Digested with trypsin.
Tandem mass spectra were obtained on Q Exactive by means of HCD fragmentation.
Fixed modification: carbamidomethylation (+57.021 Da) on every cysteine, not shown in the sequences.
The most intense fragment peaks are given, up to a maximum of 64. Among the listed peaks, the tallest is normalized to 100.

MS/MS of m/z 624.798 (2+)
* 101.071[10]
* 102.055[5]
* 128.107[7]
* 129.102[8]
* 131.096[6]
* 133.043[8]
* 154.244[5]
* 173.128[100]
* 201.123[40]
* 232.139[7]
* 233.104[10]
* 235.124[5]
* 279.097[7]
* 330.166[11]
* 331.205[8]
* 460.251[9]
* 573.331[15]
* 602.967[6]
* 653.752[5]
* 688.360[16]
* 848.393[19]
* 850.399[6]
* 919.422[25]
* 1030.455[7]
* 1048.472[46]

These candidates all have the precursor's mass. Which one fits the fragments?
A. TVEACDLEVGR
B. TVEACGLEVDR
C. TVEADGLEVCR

TVEACDLEVGR, labeled A.

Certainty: 99%
Fragment matches: 102.055 -> immonium E, 133.043 -> immonium C(cam), 173.128 -> a2, 201.123 -> b2, 232.139 -> y2, 330.166 -> b3, 331.205 -> y3, 460.251 -> y4, 573.331 -> y5, 688.360 -> y6, 848.393 -> y7, 919.422 -> y8, 1030.455 -> y9-H2O, 1048.472 -> y9